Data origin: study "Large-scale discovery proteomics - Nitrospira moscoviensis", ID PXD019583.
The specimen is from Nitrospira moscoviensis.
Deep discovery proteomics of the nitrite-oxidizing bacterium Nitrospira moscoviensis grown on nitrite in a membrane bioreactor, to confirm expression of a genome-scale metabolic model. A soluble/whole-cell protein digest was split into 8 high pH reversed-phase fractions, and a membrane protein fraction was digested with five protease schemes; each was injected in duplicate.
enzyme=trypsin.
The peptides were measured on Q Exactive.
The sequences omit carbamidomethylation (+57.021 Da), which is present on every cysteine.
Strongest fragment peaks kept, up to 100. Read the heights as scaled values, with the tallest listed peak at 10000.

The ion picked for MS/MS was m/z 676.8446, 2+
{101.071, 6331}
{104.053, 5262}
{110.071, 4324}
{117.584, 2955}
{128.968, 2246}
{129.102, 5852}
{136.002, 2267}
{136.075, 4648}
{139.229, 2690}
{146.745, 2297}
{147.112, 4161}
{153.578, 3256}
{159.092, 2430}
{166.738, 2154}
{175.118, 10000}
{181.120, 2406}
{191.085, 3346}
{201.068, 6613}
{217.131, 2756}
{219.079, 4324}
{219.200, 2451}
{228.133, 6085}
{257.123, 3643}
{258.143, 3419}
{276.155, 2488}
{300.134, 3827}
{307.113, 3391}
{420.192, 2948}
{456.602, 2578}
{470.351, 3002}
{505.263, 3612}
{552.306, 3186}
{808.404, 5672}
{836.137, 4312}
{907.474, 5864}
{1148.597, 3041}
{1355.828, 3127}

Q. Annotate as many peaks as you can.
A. b2-H2O at 201.068 | immonium Q at 101.071 | internal VGA at 228.133 | y8 at 907.474 | y1-H2O at 129.102 | y7 at 808.404 | immonium M at 104.053 | immonium Y at 136.075 | b2 at 219.079 | y1 at 147.112 | b3-H2O at 300.134 | internal GAQ at 257.123 | y2-H2O at 258.143 | a2 at 191.085 | y4 at 552.306 | y2 at 276.155

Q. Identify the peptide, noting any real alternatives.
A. MSVQVGAQYLEK
Estimated confidence: 99%
Other possibilities: none in contention

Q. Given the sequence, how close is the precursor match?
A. The m/z calculates to 676.8476, so the error is -4.4 ppm.

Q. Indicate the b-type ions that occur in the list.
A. b2.

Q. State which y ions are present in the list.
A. y1, y2, y4, y7 and y8.